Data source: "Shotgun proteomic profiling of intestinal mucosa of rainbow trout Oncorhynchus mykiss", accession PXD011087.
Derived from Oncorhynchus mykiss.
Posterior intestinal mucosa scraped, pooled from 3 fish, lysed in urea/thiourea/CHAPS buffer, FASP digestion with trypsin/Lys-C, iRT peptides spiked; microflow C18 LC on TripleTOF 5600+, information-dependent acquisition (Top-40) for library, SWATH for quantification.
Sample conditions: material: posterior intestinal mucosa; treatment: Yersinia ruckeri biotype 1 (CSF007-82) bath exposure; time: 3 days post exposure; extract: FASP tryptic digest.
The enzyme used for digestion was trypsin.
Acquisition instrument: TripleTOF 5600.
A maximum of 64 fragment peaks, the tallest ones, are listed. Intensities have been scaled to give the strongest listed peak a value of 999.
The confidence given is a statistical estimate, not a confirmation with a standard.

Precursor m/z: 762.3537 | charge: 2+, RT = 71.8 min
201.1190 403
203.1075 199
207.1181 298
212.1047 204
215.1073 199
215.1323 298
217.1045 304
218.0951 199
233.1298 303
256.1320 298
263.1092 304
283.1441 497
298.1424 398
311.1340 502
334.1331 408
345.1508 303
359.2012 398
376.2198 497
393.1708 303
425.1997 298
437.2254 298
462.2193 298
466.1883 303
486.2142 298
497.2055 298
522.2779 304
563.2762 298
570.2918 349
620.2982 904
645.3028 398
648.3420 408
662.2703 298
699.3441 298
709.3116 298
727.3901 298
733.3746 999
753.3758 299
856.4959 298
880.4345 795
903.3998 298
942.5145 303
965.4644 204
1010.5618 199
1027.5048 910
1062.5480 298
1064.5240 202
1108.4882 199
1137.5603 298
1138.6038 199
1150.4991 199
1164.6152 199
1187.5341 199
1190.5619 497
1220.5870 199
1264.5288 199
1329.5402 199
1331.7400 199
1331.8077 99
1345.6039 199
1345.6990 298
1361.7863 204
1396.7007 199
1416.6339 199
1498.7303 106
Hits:
  GEFYFFIDEQTK (near certain)
Precursor mass error: -3.4 ppm; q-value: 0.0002; Protein: SH3 domain-containing protein (GSONMT00061827001, A0A060XCC4); Protein positions: 4996-5007; Order taken from the database: G1-F3, D8-E9, Q10-K12
Fragment matches: 334.1331 (b3) | 376.2198 (y3) | 497.2055 (b4) | 620.2982 (y5) | 733.3746 (y6) | 880.4345 (y7) | 1027.5048 (y8) | 1190.5619 (y9)